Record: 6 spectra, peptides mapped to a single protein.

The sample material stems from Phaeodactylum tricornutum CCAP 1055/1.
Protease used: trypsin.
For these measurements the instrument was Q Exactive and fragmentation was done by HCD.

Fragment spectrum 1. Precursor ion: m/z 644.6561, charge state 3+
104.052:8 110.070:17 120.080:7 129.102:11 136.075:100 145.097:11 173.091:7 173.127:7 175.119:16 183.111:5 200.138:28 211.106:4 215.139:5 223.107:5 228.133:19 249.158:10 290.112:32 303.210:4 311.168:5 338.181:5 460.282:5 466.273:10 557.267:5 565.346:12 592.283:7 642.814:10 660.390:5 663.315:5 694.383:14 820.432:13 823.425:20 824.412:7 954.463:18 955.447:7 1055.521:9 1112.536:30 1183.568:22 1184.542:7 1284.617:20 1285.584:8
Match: GSYLNITAGTMEEVYKR - 0.99
Ion assignments: y1 175.12, y2 303.21, y3 466.27, y4 565.35, y5 694.38, y6 823.43, y7 954.46, y8 1055.52, y9 1112.54, y10 1183.57, y10++ 592.28, y11 1284.62, y11++ 642.81, b8 820.43, b3-H2O 290.11, internal TA-CO 145.10, internal TA 173.09, internal LN-CO 200.14, internal IT 215.14, internal LN 228.13, Imm-M 104.05, Imm-Y 136.08

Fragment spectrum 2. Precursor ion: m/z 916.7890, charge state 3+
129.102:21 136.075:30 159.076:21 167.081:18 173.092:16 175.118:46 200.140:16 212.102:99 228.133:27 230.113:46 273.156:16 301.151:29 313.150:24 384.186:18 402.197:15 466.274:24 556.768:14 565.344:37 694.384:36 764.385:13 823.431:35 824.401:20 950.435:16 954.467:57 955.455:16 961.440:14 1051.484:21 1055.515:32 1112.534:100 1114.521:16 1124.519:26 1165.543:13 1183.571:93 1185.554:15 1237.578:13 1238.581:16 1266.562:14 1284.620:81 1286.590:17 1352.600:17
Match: ASAATGETKGSYLNITAGTMEEVYKR - 0.99
Ion assignments: y1 175.12, y3 466.27, y4 565.34, y5 694.38, y6 823.43, y7 954.47, y8 1055.52, y9 1112.53, y9++ 556.77, y10 1183.57, y11 1284.62, b2 159.08, b3 230.11, b4 301.15, b5 402.20, b12 1124.52, b3-H2O 212.10, b5-H2O 384.19, a4 273.16, internal AT 173.09, internal LN-CO 200.14, internal LN 228.13, Imm-Y 136.08

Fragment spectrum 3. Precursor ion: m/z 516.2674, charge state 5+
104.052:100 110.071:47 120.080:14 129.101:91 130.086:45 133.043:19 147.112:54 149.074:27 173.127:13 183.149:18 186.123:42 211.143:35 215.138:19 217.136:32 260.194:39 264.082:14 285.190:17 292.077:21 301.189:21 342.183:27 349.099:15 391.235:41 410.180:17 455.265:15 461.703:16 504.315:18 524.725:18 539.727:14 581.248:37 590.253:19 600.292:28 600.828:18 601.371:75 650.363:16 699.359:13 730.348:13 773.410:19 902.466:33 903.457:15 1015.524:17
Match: MC[+57.0215]GVDHIHAGTVVGKLEGDPLMIK - 0.99
Ion assignments: y1 147.11, y2 260.19, y3 391.24, y4 504.32, y5 601.37, y5++ 301.19, y7 773.41, y8 902.47, y9 1015.52, y11++ 600.83, y12++ 650.36, b2 292.08, b3 349.10, b10++ 539.73, b11++ 590.25, y1-H2O 129.10, y1-NH3 130.09, y6-NH3 699.36, b11-H2O++ 581.25, a2 264.08, internal PL-CO 183.15, internal GK 186.12, internal PL 211.14, internal VGK 285.19, internal PLM 342.18, internal PLMI 455.27, Imm-M 104.05, Imm-H 110.07, Imm-C(cam) 133.04

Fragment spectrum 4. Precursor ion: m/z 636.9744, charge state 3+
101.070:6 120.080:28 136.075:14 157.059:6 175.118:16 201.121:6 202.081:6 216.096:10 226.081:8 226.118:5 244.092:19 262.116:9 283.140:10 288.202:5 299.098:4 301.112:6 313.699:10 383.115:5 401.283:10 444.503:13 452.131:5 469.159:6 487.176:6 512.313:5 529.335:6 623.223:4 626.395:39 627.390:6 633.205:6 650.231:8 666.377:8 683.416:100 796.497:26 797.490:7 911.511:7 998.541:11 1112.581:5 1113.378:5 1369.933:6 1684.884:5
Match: NEGADYFNSDIGPQILR - 0.99
Ion assignments: y1 175.12, y2 288.20, y3 401.28, y4 529.34, y5 626.40, y5++ 313.70, y6 683.42, y7 796.50, b2 244.09, b3 301.11, b5 487.18, b6 650.23, y4-NH3 512.31, b2-H2O 226.08, b5-H2O 469.16, b6-NH3 633.21, a2 216.10, internal NS 202.08, internal PQ 226.12, internal FN 262.12, internal GPQ 283.14, Imm-Q 101.07, Imm-F 120.08, Imm-Y 136.08

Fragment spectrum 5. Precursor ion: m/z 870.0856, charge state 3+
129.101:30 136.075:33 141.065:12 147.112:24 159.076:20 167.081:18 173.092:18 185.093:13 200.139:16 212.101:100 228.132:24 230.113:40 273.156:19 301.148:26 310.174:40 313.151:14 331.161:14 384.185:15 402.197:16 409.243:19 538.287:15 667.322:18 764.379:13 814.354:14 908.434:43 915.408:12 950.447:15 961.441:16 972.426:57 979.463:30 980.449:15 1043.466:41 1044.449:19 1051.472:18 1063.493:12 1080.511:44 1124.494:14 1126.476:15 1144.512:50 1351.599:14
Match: ASAATGETKGSYLNITAGTM[+15.9949]EEVYK - 0.99
Ion assignments: y1 147.11, y2 310.17, y3 409.24, y4 538.29, y5 667.32, y6 814.35, y7 915.41, y8 972.43, y9 1043.47, y10 1144.51, b2 159.08, b3 230.11, b4 301.15, b5 402.20, b11 961.44, y1-H2O 129.10, y8-CH4SO 908.43, y9-CH4SO 979.46, y10-CH4SO 1080.51, b2-H2O 141.07, b3-H2O 212.10, b5-H2O 384.19, a4 273.16, internal AT 173.09, internal LN-CO 200.14, internal LN 228.13, internal SAAT 331.16, Imm-Y 136.08

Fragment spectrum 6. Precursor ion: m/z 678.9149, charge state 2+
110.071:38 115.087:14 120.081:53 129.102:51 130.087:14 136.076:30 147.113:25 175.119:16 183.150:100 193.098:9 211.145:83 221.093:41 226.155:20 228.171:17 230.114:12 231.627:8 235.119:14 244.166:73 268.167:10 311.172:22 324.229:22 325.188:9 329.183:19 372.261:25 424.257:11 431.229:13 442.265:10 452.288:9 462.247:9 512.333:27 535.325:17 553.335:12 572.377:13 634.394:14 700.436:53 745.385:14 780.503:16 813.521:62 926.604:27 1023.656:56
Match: YGIPLLGATVKPK - 0.99
Ion assignments: y1 147.11, y2 244.17, y3 372.26, y5 572.38, y7 700.44, y8 813.52, y9 926.60, y10 1023.66, y10++ 512.33, b2 221.09, b4 431.23, y1-H2O 129.10, y1-NH3 130.09, y2-H2O 226.16, a2 193.10, internal IP-CO 183.15, internal IP 211.15, internal VK 228.17, internal GAT 230.11, internal GIP 268.17, internal IPL 324.23, internal GATV 329.18, internal PLLGA 452.29, internal PLLGAT 553.34, Imm-Y 136.08

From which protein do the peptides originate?
Ribulose bisphosphate carboxylase large chain (rbcL, Q9TK52).

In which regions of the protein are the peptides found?
YGIPLLGATVKPK (169-181), ASAATGETKGSYLNITAGTMEEVYK (232-256), ASAATGETKGSYLNITAGTMEEVYKR (232-257), GSYLNITAGTMEEVYKR (241-257), MCGVDHIHAGTVVGKLEGDPLMIK (323-346), NEGADYFNSDIGPQILR (435-451).

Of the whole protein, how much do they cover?
80 of the 490 residues, or 16%.